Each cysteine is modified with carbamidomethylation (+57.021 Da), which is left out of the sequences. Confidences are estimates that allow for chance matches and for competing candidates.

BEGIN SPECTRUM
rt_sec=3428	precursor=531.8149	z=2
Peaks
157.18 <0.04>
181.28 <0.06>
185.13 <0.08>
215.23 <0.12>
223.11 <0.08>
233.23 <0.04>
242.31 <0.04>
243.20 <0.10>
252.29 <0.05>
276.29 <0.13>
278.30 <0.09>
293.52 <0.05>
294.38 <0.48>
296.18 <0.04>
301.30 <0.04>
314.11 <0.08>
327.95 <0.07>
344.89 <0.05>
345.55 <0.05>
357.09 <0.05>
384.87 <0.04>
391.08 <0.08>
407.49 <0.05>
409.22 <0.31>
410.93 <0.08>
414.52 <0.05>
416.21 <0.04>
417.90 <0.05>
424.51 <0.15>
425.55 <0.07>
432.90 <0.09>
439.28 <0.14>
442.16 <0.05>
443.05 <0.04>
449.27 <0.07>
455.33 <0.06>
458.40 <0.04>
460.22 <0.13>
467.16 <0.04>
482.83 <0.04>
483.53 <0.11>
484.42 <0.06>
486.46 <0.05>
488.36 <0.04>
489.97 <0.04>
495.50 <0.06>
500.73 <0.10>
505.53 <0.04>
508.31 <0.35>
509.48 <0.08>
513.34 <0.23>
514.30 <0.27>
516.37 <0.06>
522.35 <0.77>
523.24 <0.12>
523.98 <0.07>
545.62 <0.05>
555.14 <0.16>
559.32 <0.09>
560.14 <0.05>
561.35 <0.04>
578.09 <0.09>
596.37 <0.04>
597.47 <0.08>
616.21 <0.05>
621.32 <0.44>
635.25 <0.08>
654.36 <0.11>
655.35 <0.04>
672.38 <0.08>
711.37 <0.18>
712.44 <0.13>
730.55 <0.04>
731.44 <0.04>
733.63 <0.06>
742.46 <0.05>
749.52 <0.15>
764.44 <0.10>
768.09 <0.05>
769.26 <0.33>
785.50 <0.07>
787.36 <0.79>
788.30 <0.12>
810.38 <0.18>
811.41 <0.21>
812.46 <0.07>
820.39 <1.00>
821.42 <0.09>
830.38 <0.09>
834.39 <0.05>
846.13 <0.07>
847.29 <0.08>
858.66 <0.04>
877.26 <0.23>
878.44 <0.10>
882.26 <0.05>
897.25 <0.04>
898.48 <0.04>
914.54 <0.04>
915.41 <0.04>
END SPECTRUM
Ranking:
1. LEAQLVDLR(+6.02), 0.99
Chemical formula: C40[13C]6H81N13O15
Calculated monoisotopic mass: 1061.6176 Da
Mass error: -2.2 ppm
Intensity explained: 42%
Organism: Mus musculus
Order not shown by the fragments: L1-E2, L8-R9
Fragment matches: [(215.23, "a2"), (243.20, "b2"), (276.29, "y2-H2O"), (294.38, "y2"), (296.18, "b3-H2O"), (314.11, "b3"), (409.22, "y3"), (442.16, "b4"), (508.31, "y4"), (509.48, "y4 iso1"), (522.35, "precursor-H2O²⁺"), (555.14, "b5"), (621.32, "y5"), (654.36, "b6"), (655.35, "b6 iso1"), (731.44, "y6-H2O"), (749.52, "y6"), (769.26, "b7"), (820.39, "y7"), (821.42, "y7 iso1")]

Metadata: The sample was obtained from Mus musculus. Experimental condition: strain: TtT/GF; material: cultured cells; silac mix: vehicle (light) and TGFβ (heavy); fraction: fraction 3. The protease used was trypsin. Source instrument: LTQ Orbitrap. Fragment tolerance: 0.5 m/z.